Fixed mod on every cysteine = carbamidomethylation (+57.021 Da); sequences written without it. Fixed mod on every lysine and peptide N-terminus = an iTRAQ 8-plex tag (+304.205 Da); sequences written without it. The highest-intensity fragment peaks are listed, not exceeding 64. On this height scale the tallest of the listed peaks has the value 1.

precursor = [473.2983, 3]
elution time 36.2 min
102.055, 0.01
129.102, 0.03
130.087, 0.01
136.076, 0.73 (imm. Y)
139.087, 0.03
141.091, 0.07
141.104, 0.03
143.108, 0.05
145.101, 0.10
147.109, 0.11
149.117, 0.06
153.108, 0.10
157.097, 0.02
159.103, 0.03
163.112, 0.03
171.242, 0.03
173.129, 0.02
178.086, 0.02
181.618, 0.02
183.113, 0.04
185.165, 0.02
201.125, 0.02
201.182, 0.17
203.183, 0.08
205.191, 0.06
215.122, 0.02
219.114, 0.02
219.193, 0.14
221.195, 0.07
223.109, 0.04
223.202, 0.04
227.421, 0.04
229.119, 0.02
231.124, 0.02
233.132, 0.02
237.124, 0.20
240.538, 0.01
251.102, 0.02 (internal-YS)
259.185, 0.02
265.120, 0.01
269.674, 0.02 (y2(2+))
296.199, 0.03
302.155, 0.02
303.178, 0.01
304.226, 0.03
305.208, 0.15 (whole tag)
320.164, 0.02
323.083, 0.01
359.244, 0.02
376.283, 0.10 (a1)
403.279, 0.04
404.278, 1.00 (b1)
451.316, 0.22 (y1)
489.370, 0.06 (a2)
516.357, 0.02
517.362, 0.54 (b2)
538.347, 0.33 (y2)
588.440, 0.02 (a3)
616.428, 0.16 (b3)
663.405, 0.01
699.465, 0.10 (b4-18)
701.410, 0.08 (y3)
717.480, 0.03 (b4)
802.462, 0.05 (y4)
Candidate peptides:
1. VIVTYSK (confident, 99%)
Formula: C52[13C]14H112N14[15N]2O17 | Precursor error: -5.0 ppm | Share of listed intensity explained: 64% | Bond coverage: 6 of 6 | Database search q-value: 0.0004 | Source protein: Cation-independent mannose-6-phosphate receptor (IGF2R, A0A452E644) | Organism: Capra hircus

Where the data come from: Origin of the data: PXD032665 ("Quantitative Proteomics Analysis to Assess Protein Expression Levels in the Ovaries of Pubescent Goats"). The sample originates from Capra hircus. Sample details: strain: Anhui white goat; material: ovary; itraq mix: prepubertal and pubertal ovaries. Protease for the digest: trypsin. Instrument for these spectra: Q Exactive HF.